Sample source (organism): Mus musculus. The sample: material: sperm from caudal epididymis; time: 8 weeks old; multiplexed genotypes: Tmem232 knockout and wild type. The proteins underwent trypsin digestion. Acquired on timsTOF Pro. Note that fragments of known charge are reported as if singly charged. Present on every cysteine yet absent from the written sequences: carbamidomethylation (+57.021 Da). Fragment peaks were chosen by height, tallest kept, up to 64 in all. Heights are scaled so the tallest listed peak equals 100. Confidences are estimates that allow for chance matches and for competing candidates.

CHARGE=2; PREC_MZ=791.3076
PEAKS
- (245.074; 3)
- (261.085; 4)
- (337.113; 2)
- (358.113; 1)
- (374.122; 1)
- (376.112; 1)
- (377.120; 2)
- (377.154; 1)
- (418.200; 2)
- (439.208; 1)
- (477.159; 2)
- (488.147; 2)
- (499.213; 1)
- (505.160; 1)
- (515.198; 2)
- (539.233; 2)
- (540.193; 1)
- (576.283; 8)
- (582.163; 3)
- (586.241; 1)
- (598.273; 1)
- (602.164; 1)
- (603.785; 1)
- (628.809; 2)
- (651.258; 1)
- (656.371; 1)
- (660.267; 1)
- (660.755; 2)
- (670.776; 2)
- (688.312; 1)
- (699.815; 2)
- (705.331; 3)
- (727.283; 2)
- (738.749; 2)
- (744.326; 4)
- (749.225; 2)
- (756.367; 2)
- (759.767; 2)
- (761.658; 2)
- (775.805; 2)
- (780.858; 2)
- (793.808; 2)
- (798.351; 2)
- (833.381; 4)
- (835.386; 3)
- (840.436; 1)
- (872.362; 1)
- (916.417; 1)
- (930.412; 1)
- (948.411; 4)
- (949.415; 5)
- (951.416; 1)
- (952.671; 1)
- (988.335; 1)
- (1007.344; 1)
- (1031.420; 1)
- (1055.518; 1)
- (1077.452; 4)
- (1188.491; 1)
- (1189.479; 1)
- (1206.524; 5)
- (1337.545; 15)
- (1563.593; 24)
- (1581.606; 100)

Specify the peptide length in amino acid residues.
The peptide has 12 residues.

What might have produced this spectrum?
{"EDMEEDQEHTYR": 0.99}

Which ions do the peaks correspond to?
576.28: y4
705.33: y5
833.38: y6
948.41: y7
1077.45: y8
539.23: y8^2+
1206.52: y9
1337.55: y10
245.07: b2
376.11: b3
505.16: b4
749.23: b6
688.31: y5-NH3
930.41: y7-H2O
1188.49: y9-H2O
1189.48: y9-NH3
660.27: y10-H2O^2+
660.76: y10-NH3^2+
358.11: b3-H2O
988.34: b8-H2O
477.16: a4
1581.61: precursor
949.42: y7 13C

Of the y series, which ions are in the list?
y4, y5, y6, y7, y8, y9 and y10.

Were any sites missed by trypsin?
Zero missed sites.